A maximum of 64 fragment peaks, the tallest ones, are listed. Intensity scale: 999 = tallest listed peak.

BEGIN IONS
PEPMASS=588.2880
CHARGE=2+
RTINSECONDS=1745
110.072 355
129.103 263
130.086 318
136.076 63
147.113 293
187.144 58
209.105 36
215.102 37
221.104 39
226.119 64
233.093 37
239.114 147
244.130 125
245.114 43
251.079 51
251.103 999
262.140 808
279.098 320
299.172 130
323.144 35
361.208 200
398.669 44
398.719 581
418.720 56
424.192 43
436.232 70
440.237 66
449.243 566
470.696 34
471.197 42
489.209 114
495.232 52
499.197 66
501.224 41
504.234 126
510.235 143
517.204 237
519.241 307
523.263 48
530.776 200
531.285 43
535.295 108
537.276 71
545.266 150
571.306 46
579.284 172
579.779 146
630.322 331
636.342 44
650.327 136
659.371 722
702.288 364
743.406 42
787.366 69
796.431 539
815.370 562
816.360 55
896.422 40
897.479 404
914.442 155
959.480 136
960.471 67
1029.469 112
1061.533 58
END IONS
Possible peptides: {"DYTHANLVDK": "near certain"}
Molecular formula: C51H78N14O18
Calculated mass: 1174.5619 Da
Intensity explained: 80%
Bond coverage: 8 of 9
Annotated peaks:
147.113 y1
262.140 y2
361.208 y3
659.371 y6
796.431 y7
398.719 y7^2+
897.479 y8
449.243 y8^2+
530.776 y9^2+
279.098 b2
517.204 b4
702.288 b6
815.370 b7
914.442 b8
1029.469 b9
129.103 y1-18
130.086 y1-17
244.130 y2-18
245.114 y2-17
571.306 y5-17
440.237 y8-18^2+
499.197 b4-18
896.422 b8-18
251.103 a2
489.209 a4
579.284 precursor-18^2+
579.779 precursor-17^2+
209.105 internal HA
215.102 internal VD
221.104 internal TH-18
239.114 internal TH
299.172 internal ANL
323.144 internal HAN
424.192 internal THAN
436.232 internal HANL
110.072 immonium H
136.076 immonium Y

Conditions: Taxonomy: Homo sapiens. Which fragmentation method? HCD.